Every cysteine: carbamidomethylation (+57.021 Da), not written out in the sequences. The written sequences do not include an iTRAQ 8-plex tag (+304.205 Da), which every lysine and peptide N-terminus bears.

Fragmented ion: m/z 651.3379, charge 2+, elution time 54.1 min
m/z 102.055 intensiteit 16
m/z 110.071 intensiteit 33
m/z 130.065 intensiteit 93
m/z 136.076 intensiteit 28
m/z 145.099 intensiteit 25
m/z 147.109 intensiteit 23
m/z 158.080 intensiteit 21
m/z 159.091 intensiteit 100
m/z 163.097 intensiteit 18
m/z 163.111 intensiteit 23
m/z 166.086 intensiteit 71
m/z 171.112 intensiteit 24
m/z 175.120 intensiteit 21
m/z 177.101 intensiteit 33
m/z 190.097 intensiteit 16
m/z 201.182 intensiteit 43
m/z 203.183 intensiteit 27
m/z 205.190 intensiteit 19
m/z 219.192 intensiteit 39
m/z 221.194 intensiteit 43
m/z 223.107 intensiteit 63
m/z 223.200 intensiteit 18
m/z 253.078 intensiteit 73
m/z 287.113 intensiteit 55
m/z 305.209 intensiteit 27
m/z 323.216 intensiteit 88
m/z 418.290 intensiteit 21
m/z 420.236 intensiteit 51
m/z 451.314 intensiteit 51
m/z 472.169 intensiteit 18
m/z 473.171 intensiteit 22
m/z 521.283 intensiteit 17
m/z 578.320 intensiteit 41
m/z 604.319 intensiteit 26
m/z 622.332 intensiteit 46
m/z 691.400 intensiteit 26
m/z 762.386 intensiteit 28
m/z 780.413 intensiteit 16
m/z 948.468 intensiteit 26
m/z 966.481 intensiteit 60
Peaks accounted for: y1+ (166.086); y2+ (223.107); b1+ (420.236); b2+ (521.283); b3+ (622.332); b6+ (966.481); b3-H2O+ (604.319); b6-H2O+ (948.468); immonium W (159.091)
Peptide call: DTTWTGLGF 0.99
Modified residues: only the fixed ones
Calculated monoisotopic mass: 1300.6606 Da
Mass error: +0.5 ppm
Intensity explained: 31%
Bonds covered: 6 of 8
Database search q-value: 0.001
Protein's organism: Penaeus vannamei
Specificity: one end was not made by the enzyme
Order not fixed by the main ion series: W4-G6

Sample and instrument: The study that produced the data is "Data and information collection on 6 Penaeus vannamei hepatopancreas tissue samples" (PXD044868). The sample is from Penaeus vannamei. Sample details: material: hepatopancreas; treatment: white spot syndrome virus infection; time: 12 h post infection. Proteins were subjected to digestion with trypsin. MS/MS acquired on Q Exactive HF.